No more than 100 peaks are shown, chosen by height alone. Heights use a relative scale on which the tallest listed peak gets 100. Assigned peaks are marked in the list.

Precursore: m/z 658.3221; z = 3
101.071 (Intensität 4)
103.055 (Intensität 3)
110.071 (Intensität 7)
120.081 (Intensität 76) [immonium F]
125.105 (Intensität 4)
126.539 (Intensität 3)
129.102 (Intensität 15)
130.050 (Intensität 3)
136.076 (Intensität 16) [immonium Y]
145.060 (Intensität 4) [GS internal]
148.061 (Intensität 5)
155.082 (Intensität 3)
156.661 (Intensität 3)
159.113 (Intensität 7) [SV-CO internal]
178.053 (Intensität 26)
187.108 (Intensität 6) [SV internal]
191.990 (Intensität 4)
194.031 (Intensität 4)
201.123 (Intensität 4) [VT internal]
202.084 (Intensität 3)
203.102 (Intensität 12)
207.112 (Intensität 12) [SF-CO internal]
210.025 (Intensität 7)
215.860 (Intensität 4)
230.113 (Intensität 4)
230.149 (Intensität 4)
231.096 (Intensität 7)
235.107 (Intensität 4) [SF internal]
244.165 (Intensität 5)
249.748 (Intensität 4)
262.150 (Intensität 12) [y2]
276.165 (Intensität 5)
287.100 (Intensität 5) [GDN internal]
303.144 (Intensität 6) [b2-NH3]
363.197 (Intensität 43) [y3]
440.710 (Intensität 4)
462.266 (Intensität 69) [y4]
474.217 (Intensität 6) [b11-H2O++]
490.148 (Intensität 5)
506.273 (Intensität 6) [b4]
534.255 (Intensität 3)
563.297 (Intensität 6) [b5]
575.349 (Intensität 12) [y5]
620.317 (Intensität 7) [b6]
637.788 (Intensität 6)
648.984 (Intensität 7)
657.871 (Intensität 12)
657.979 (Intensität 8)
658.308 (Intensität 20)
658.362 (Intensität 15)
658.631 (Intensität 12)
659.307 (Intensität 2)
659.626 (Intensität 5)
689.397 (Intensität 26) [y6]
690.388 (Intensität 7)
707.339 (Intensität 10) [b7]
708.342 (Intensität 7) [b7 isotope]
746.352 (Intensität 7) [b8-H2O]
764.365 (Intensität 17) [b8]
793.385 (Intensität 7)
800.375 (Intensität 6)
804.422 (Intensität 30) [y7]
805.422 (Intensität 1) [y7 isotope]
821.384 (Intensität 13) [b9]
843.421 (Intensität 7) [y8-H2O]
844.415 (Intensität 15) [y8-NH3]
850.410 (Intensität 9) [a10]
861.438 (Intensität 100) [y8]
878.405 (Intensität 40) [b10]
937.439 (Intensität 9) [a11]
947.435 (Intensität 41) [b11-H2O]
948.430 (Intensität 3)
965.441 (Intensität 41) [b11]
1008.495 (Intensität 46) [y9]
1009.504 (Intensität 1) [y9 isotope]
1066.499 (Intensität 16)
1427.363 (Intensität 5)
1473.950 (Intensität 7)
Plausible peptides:
1. YRSVGGSGGGSFGDNLVTRS (99%)
Mods: none
Chemical formula: C82H129N27O30
Theoretical neutral mass: 1971.9399 Da
Precursor mass error: +2.3 ppm
Intensity explained: 71%
Backbone bonds with an ion: 15 of 19
Organism: Homo sapiens
Neutral mass: 1971.944 Da
Residues whose order the peaks leave open: Y1-V4, R19-S20

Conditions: Species in the dataset: Homo sapiens and Mus musculus. No digest: the peptides were measured without adding a protease. Mass spectrometer: Q Exactive.